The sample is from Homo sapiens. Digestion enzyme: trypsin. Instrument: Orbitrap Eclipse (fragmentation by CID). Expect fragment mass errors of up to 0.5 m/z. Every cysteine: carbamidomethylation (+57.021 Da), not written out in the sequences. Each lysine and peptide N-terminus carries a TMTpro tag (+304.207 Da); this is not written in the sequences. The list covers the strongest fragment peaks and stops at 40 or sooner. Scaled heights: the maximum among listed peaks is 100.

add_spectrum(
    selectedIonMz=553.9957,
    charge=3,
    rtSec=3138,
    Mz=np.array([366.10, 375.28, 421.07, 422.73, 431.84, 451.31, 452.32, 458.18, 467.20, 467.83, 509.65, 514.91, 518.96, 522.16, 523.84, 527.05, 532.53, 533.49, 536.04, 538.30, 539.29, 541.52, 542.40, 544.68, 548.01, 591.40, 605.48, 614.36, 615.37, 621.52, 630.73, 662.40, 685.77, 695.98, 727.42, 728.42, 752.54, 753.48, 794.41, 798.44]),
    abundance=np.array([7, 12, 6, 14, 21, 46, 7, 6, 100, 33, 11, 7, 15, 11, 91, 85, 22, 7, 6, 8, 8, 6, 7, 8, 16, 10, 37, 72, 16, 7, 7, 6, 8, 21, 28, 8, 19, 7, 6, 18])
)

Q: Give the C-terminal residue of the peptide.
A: Lysine (K)

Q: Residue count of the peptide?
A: The peptide has 9 residues.

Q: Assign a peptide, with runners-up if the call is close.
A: YGHSLALYK
Match confidence: 99%

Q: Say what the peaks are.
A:
mz,ion
467.20,b6++
523.84,b7++
614.36,y2+
451.31,y1+
605.48,b8++
727.42,y3+
431.84,b5++
798.44,y4+
548.01,parent-H2O+++
615.37,y2+ isotope
422.73,b5-H2O++
375.28,b4++
728.42,y3+ isotope
514.91,b7-H2O++
452.32,y1+ isotope
458.18,b6-H2O++
662.40,b3+

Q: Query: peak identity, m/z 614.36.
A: m/z 614.36 is assigned as y2+, that is, the last 2 residues (YK), charge 1+.

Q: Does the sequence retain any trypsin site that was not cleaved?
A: None were missed.

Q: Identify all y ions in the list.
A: y1, y2, y3 and y4.

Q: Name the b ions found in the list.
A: b3, b4, b5, b6, b7 and b8.